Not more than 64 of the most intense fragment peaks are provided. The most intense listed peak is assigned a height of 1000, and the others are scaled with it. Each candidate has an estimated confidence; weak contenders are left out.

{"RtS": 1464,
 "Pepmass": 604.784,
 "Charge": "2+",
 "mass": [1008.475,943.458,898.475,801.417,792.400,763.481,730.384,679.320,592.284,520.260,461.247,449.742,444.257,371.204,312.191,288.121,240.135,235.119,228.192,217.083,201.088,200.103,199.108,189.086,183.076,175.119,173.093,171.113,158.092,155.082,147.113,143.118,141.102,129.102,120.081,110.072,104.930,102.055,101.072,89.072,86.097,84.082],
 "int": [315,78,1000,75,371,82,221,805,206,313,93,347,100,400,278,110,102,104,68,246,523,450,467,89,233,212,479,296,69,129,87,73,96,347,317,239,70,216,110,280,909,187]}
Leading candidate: AESELSMAQSR - almost certain, 99%
Calculated monoisotopic mass: 1207.5503 Da | Share of listed intensity explained: 42% | Bonds covered: 7 of 10 | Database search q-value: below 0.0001 | Measured neutral mass: 1207.553 Da
Matched peaks:
L/I immonium	86.097
y6	679.320
b2	201.088
a2	173.093
y7	792.400
y9	1008.475
b2-H2O	183.076
E immonium	102.055
y1	175.119
y5	592.284
Q immonium	101.072
b3	288.121
y4	461.247
y1-NH3	158.092
Another precursor seems to contribute: TPLPAASQPATR/2 at m/z 605.33, with b2 199.108, b3 312.191, y4 444.257, y7 730.384, y8 801.417, y9 898.475

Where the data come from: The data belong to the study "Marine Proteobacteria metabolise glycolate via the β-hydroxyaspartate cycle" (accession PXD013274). The material is from Paracoccus denitrificans PD1222. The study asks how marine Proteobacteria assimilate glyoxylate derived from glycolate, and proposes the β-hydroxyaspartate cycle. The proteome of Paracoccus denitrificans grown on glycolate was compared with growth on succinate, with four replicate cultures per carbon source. Conditions of this sample: strain: PD1222; material: cells; time: mid-exponential phase; extract: SDS lysate, tryptic peptides (SP3). Peptides were generated by digestion with trypsin. These spectra were measured on Q Exactive.